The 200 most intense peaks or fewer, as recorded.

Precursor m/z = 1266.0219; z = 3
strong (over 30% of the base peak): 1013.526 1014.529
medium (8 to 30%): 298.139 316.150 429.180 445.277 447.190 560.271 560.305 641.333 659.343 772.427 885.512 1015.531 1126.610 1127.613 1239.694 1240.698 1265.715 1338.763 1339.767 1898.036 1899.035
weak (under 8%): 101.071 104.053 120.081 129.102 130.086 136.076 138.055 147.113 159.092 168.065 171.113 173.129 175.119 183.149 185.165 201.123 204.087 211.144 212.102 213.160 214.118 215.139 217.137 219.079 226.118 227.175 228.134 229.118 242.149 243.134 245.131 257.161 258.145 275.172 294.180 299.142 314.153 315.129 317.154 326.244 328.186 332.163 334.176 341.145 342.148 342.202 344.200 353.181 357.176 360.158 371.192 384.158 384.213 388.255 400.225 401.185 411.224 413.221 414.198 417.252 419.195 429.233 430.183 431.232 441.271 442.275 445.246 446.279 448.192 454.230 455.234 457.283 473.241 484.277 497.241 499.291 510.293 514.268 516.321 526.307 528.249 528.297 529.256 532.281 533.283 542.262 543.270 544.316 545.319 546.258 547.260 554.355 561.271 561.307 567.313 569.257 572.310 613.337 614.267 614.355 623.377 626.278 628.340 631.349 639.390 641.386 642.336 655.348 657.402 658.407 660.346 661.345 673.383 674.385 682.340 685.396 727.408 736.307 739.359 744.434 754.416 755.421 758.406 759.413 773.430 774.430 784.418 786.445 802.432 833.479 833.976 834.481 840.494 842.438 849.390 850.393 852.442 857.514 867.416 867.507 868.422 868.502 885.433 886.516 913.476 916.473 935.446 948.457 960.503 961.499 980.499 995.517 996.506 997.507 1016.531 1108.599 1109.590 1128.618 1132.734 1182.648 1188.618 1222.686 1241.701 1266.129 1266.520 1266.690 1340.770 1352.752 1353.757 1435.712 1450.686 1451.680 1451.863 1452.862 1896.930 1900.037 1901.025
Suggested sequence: SLEDVQAKVLEIPYKGKDLSMIVLLPNEIDGLQK (probable)
PTMs: none; Mass error: -8.0 ppm; Share of listed intensity explained: 61%; Cleavages seen: 14 of 33; Precursor neutral mass: 3795.044 Da
What each peak is: 101.071 imm(Q), 104.053 imm(M), 129.102 y1-H2O, 130.086 y1-NH3, 136.076 imm(Y), 147.113 y1, 171.113 GL internal, 173.129 a2, 183.149 IP-CO internal, 185.165 VL-CO internal, 201.123 b2, 211.144 IP internal, 212.102 PN internal, 213.160 VL internal, 215.139 LE-CO internal, 217.137 MI-CO internal, 219.079 SM internal, 227.175 LL internal, 228.134 VQ internal, 229.118 DL internal, 242.149 LQ internal, 243.134 LE internal, 245.131 MI internal, 257.161 y2-H2O, 258.145 y2-NH3, 275.172 y2, 298.139 DLS-H2O internal, 299.142 DLS-H2O internal 13C, 314.153 LSM-H2O internal, 316.150 DLS internal, 317.154 DLS internal 13C, 326.244 IVL internal, 332.163 LSM internal, 341.145 PNE internal, 342.148 PNE internal 13C, 342.202 VLE internal, 344.200 MIV internal, 357.176 NEI internal, 388.255 y3, 414.198 DVQA internal, 431.232 SMIV internal, 445.246 LSMI internal, 445.277 y4, 446.279 y4 13C, 447.190 DLSM internal, 448.192 DLSM internal 13C, 454.230 LPNE internal, 455.234 LPNE internal 13C, 457.283 MIVL internal, 560.305 y5, 561.307 y5 13C, 569.257 PNEID internal, 626.278 PNEIDG internal, 673.383 y6, 674.385 y6 13C, 784.418 y7-H2O, 802.432 y7, 916.473 y8, 995.517 y9-H2O, 996.506 y9-NH3, 997.507 y9-NH3 13C, 1013.526 y9, 1014.529 y9 13C, 1015.531 y9 13C2, 1016.531 y9 13C3, 1108.599 y10-H2O, 1126.610 y10, 1127.613 y10 13C, 1128.618 y10 13C2, 1239.694 y11, 1240.698 y11 13C, 1241.701 y11 13C2, 1338.763 y12, 1339.767 y12 13C, 1340.770 y12 13C2, 1898.036 y17, 1899.035 y17 13C, 1900.037 y17 13C2, 1901.025 y17 13C3

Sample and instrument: The origin of the sample is Homo sapiens. Recorded for this sample: material: saliva; clinical group: healthy; fraction: 6. Fragment ions were generated by HCD.